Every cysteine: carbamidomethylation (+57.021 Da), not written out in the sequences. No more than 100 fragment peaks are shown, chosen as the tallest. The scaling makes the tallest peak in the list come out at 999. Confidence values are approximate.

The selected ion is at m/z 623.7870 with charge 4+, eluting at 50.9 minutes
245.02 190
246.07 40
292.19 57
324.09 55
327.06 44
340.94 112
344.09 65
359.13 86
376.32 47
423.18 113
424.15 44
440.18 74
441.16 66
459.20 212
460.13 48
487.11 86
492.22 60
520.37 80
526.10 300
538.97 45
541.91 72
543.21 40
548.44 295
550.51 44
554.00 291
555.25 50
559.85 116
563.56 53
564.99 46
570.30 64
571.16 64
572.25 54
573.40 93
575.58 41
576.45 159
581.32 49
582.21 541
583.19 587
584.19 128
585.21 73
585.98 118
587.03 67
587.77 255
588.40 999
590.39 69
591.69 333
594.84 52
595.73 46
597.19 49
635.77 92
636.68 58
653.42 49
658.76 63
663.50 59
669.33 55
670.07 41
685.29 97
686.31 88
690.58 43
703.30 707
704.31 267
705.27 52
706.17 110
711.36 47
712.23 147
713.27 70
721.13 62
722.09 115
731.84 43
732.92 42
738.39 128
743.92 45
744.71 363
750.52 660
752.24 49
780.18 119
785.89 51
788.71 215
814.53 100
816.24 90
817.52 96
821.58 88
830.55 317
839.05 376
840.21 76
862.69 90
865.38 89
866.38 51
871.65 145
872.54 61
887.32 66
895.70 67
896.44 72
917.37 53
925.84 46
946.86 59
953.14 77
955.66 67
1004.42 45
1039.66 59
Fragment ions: y2 at 245.02, y3 at 359.13, y4 at 487.11, y5 at 588.40, y6 at 703.30, y7 at 816.24, y8 at 917.37, y14^2 at 814.53, y15^2 at 871.65, b3 at 324.09, b4 at 423.18, b5 at 583.19, b8 at 865.38, b14^2 at 788.71, b15^2 at 839.05, b15^3 at 559.85, b17^3 at 635.77, y5-18 at 570.30, b6^2 or y3-18 at 340.94, b14^3 or b9^2 at 526.10, b19^3 or y13-18^2 at 712.23, b4 iso1 at 424.15, b5 iso1 at 584.19, y6 iso1 at 704.31, b8 iso1 at 866.38
What it could be:
#1 HGEVCPANWHKGSDTIDTKNPE, 99%
Mods: only the fixed ones; Chemical formula: C105H158N32O37S; Monoisotopic mass: 2491.1186 Da; Precursor error: +0.1 ppm; Backbone bonds with an ion: 12 of 21; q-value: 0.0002; Source protein: Peroxiredoxin tpx1 (tpx1, O74887); Observed mass: 2491.119 Da

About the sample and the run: Sample from Schizosaccharomyces pombe OY26. The sample: strain: oy26; material: whole cell lysate; extract: in-gel digest with GluC. Proteolytic enzyme: Glu-C. Data were collected with CID fragmentation on LTQ Orbitrap Elite. MS2 resolution: low (0.5 m/z tolerance).